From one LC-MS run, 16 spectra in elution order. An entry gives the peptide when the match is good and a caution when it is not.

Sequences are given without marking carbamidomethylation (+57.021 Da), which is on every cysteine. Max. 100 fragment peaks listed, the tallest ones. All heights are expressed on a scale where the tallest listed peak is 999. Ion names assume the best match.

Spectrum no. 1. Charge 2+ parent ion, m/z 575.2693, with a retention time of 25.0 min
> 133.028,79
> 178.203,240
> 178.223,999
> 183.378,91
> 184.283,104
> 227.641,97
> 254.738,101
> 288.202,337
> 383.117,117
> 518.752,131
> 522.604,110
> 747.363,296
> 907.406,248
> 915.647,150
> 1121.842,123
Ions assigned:
y2 +IR: 288.202
y6: 747.363
y7 +C: 907.406
Top candidate: K(gg)CTENDIR
ID confidence: 0.90
Other candidates: none in contention
Precursor error: -0.3 ppm

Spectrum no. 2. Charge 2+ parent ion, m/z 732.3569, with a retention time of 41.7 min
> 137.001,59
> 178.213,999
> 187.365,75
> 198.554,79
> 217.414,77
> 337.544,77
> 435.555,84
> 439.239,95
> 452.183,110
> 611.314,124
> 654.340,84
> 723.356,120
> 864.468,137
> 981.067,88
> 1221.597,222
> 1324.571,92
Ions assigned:
y6: 864.468
y9 +PEM: 1221.597
y9(2+): 611.314
b4-NH3: 452.183
precursor-H2O(2+): 723.356
Top candidate: QNPEMFK(gg)QTAR
ID confidence: 0.60
Other candidates: none in contention

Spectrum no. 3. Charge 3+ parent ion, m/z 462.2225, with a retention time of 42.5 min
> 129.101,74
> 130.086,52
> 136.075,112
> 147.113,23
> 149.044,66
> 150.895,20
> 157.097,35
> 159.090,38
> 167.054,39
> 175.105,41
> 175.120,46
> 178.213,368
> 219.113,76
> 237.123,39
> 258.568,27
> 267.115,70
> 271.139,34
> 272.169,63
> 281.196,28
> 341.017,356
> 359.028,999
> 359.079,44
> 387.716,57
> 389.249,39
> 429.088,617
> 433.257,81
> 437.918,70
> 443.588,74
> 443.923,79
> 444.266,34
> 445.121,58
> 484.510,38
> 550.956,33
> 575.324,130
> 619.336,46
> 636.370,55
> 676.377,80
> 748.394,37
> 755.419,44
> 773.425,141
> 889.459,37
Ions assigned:
y1 +R: 175.120
y4 +GK(gg)T: 575.324
y5 +T: 676.377
y6 +P: 773.425
y6-H2O: 755.419
a2: 175.105
Y immonium: 136.075
Top candidate: TTYMDPTGK(gg)TR
ID confidence: 0.90
Other candidates: none in contention
Precursor error: +0.3 ppm

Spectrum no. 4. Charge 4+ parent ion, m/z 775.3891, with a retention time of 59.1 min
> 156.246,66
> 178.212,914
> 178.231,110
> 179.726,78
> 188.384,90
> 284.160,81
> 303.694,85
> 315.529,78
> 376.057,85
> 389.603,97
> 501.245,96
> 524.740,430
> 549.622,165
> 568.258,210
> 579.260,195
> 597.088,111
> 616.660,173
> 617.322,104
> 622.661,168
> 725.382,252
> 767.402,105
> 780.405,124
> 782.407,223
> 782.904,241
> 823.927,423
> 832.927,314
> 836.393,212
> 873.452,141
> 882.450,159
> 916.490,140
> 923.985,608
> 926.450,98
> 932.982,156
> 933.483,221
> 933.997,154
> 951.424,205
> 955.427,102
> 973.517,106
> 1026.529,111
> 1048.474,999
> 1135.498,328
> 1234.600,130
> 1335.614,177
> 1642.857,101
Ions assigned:
y6: 579.260
y9 +GSL: 836.393
y10 +D: 951.424
y11 +P: 1048.474
y11(2+): 524.740
y12 +S: 1135.498
y12(2+): 568.258
y14 +TV: 1335.614
b12(2+): 725.382
b13(2+) +N: 782.407
b14(2+) +T: 832.927
b15(2+) +V: 882.450
b16(2+) +T: 932.982
b14-H2O(2+): 823.927
b15-H2O(2+): 873.452
b16-H2O(2+): 923.985
b17-H2O(2+): 973.517
internal-VSP: 284.160
b13(2+) M+1: 782.904
b16(2+) M+1: 933.483
Top candidate: LK(gg)TNHIGHTGYLNTVTVSPDGSLCASGGK
ID confidence: 0.90
Other candidates: none in contention
Precursor error: +0.7 ppm

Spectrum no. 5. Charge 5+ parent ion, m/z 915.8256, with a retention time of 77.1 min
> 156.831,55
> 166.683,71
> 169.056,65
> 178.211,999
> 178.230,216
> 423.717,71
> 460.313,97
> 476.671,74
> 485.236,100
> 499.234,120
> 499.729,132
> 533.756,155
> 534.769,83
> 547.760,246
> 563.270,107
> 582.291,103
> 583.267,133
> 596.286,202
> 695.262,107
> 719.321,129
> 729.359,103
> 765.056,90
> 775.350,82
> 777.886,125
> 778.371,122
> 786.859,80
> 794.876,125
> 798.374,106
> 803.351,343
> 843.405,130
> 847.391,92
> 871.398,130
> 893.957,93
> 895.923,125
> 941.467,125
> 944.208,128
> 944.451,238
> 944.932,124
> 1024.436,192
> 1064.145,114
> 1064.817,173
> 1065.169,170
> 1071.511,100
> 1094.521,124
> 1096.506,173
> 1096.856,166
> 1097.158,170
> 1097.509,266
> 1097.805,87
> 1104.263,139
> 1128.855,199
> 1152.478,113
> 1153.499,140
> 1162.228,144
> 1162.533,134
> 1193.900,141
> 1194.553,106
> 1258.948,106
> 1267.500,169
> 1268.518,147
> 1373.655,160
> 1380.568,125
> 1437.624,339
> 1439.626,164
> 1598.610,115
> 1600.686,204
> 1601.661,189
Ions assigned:
y5: 695.262
y7 +SK(gg): 1024.436
y8 +Q: 1152.478
y9 +D: 1267.500
y11 +GL: 1437.624
y11(2+): 719.321
y12 +Y: 1600.686
y27(3+): 1064.145
y28(3+) +P: 1096.506
y29(3+) +P: 1128.855
b7: 803.351
b9(2+) +PP: 499.234
b10 +P: 1094.521
b10(2+): 547.760
b11(2+) +P: 596.286
y19-H2O(2+): 1162.533
a7: 775.350
internal-PQYGH: 583.267
Top candidate: YGPQYGHPPPPPPPPEYGPHADSPVLMVYGLDQSK(gg)MNCDR
ID confidence: 0.90
Other candidates: none in contention
Precursor error: +0.7 ppm

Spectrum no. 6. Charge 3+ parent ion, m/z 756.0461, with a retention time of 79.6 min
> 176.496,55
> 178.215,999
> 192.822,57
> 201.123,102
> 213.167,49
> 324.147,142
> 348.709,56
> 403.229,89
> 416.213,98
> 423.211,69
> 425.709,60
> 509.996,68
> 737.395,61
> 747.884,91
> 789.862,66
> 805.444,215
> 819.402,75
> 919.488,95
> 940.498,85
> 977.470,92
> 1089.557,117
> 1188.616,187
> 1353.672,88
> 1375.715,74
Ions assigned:
y7: 805.444
y7(2+): 403.229
y8 +N: 919.488
y12: 1353.672
a2: 201.123
Top candidate: EVDVEK(gg)VSAFENPYVDAIK
ID confidence: 0.60
Other candidates: none in contention

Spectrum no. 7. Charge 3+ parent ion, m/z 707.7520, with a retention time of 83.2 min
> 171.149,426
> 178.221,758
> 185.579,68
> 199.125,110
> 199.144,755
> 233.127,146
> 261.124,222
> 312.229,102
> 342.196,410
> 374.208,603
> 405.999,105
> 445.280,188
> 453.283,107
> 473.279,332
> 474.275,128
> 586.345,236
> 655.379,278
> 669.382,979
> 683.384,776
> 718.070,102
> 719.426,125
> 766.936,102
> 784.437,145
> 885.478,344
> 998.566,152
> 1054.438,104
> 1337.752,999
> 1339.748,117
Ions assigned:
y6: 683.384
y6(2+): 342.196
y7 +T: 784.437
y8 +T: 885.478
y9 +L: 998.566
y11 +PK(gg): 1337.752
y11(2+): 669.382
b2 +VV: 199.144
b3 +L: 312.229
y13-NH3(2+): 766.936
a2: 171.149
internal-PY-CO: 233.127
internal-PY: 261.124
internal-LPY: 374.208
internal-PK(gg)L: 453.283
internal-VLPY: 473.279
internal-PK(gg)LTT: 655.379
Top candidate: VVLPYLVPK(gg)LTTPPVNTR
ID confidence: 0.90
Other candidates: none in contention
Precursor error: -0.7 ppm

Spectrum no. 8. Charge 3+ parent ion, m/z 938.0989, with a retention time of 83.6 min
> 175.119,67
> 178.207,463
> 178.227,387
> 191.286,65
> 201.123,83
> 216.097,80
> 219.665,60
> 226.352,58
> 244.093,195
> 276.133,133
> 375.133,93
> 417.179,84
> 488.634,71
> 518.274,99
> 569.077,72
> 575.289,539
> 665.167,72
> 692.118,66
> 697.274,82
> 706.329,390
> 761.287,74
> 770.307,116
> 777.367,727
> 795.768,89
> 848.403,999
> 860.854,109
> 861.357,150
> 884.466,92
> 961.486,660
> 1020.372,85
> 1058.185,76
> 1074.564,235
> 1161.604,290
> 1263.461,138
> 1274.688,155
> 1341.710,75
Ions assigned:
y1 +R: 175.119
y5: 575.289
y6 +M: 706.329
y7 +A: 777.367
y8 +A: 848.403
y9 +L: 961.486
y10 +L: 1074.564
y11 +S: 1161.604
y12 +L: 1274.688
b2 +NE: 244.093
b3 +M: 375.133
b9: 1263.461
b11-NH3(2+): 761.287
b13-H2O(2+): 860.854
a2: 216.097
internal-LS: 201.123
internal-QF: 276.133
b13-H2O(2+) M+1: 861.357
Top candidate: NEMNCK(gg)EDQFQLSLLAAMGNTQR
ID confidence: 0.99
Other candidates: none in contention
Precursor error: +0.4 ppm

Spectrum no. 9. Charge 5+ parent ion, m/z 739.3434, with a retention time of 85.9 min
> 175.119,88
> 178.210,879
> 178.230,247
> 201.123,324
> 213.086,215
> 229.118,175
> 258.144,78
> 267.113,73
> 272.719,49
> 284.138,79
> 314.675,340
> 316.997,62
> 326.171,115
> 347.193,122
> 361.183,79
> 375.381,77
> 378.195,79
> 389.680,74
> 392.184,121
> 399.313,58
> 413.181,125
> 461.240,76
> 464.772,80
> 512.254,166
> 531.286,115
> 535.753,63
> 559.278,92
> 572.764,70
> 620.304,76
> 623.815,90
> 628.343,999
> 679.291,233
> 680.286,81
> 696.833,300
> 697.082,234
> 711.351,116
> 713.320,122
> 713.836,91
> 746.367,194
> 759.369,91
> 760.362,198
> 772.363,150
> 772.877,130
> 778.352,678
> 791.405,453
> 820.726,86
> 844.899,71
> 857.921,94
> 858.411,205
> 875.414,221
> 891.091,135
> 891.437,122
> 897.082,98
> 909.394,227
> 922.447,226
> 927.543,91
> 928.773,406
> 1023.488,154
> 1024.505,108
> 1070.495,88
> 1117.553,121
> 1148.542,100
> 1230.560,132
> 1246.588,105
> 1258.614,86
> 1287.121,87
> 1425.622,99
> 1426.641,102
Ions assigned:
y3 +AEK: 347.193
y7: 746.367
y8 +E: 875.414
y9 +K(gg): 1117.553
y9(2+): 559.278
y10 +E: 1246.588
y14(2+): 857.921
y18(2+): 1148.542
y22(3+): 928.773
b2 +EH: 267.113
b5 +PWE: 679.291
b6 +V: 778.352
b6(2+): 389.680
b7 +M: 909.394
y2-H2O: 258.144
internal-PDL: 326.171
internal-DLY: 392.184
internal-PWE: 413.181
internal-PWEV: 512.254
Top candidate: EHPWEVMPDLYFYRDPEEIEK(gg)EEQAAAEK
ID confidence: 0.90
Other candidates: none in contention
Precursor error: +0.8 ppm

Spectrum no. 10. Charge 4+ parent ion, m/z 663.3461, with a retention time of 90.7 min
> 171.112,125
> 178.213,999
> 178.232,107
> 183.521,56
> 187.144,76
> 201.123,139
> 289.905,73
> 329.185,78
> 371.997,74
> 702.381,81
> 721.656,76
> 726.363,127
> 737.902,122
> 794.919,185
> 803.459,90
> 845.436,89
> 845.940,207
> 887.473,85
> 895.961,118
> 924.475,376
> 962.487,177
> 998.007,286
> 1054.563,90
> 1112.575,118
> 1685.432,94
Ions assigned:
y6: 726.363
y8 +HV: 962.487
y13(2+): 794.919
y14(2+) +T: 845.436
y15(2+) +T: 895.961
y16(2+) +G: 924.475
y17(2+) +F: 998.007
y18(2+) +L: 1054.563
b2 +GI: 171.112
b4 +TG: 329.185
b21(2+): 1112.575
Top candidate: GITGVDLFGTTDAVVK(gg)HVLEGHDR
ID confidence: 0.90
Other candidates: none in contention
Precursor error: +1.6 ppm

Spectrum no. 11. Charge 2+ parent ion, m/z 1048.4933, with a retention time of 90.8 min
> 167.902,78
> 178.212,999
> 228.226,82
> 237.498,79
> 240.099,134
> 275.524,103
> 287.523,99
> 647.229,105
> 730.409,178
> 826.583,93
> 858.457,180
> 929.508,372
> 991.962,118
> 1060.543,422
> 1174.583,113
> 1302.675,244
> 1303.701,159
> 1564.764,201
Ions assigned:
y6: 730.409
y7 +Q: 858.457
y8 +A: 929.508
y9 +M: 1060.543
y10 +K(gg): 1302.675
y12 +DF: 1564.764
b2 +(pyro)-QQ: 240.099
b5 +EYD: 647.229
Top candidate: (pyro)-QQEYDFK(gg)MAQALEELR
ID confidence: 0.99
Other candidates: none in contention
Precursor error: +1.9 ppm

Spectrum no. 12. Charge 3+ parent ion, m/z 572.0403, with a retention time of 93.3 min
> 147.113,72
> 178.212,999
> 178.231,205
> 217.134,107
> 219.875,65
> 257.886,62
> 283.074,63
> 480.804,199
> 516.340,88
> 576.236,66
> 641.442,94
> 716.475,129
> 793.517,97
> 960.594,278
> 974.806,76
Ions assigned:
y1 +K: 147.113
y6: 716.475
y8 +PF: 960.594
y8(2+): 480.804
y14(2+): 793.517
b6: 641.442
Top candidate: KTLGIKLPFLVMIIK
ID confidence: 0.90
Other candidates: none in contention
Precursor error: +0.0 ppm

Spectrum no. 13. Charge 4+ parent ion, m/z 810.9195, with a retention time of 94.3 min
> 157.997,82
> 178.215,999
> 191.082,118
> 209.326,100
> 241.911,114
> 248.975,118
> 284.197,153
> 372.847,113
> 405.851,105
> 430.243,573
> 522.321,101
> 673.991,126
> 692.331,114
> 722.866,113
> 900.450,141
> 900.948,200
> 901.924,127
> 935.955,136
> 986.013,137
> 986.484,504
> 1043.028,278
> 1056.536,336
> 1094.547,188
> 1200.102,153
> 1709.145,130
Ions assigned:
y4: 430.243
y6 +FD: 692.331
y8 +FF: 986.484
y14(2+): 900.450
y15(2+) +A: 935.955
y17(2+) +LT: 1043.028
y20(2+) +SQV: 1200.102
b3 +LGL: 284.197
y14(2+) M+1: 900.948
Top candidate: LGLLDTQTSQVLTAVDKDNK(gg)FFFDPSAR
ID confidence: 0.60
Other candidates: LGLLDTQTSQVLTAVDK(gg)DNKFFFDPSAR (0.30)
The site of the modification is ambiguous.

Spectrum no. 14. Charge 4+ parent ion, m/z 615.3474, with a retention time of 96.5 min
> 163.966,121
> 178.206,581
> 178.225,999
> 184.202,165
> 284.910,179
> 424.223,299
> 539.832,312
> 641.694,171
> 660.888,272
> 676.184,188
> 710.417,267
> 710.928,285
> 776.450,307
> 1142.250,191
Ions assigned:
y9(2+): 539.832
y11(2+) +EL: 660.888
y12(2+) +V: 710.417
b4: 424.223
Top candidate: (pyro)-QLAQIK(gg)EMVELPLRHPALFK
ID confidence: 0.60
Other candidates: none in contention

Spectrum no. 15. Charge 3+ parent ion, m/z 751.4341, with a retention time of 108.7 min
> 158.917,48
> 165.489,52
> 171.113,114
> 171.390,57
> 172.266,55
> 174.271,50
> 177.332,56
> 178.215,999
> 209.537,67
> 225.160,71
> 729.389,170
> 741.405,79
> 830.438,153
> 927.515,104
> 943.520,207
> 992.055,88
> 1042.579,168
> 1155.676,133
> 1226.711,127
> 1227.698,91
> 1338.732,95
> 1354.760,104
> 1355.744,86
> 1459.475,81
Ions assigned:
y6: 729.389
y7 +T: 830.438
y8 +L: 943.520
y9 +V: 1042.579
y10 +L: 1155.676
y11 +A: 1226.711
y12 +Q: 1354.760
y18(2+): 992.055
b2 +GI: 171.113
Top candidate: GIVSLSDILQALVLTGGEKK(gg)P
ID confidence: 0.45
Other candidates: GIVSLSDILQALVLTGGEK(gg)KP (0.40)
The site of the modification is ambiguous.

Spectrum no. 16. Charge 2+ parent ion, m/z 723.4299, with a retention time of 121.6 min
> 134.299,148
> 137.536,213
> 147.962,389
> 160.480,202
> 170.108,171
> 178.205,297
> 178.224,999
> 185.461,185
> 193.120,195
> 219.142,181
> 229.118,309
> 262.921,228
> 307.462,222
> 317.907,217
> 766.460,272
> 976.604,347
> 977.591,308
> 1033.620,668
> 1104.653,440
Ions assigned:
y6: 766.460
y8 +PL: 976.604
y9 +G: 1033.620
y10 +A: 1104.653
b2 +LD: 229.118
Top candidate: LDLAGPLLAFLFR
ID confidence: 0.90
Other candidates: none in contention
Precursor error: +0.7 ppm

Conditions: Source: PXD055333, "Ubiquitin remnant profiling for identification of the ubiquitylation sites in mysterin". Taxon: Homo sapiens. Sample details: strain: HEK293T; material: cells; genotype: mysterin RING finger mutant (H4014N) overexpression; extract: K-ε-GG ubiquitin remnant peptide enrichment. Digest: trypsin. MS2 spectra: HCD, acquired on Orbitrap Fusion Lumos.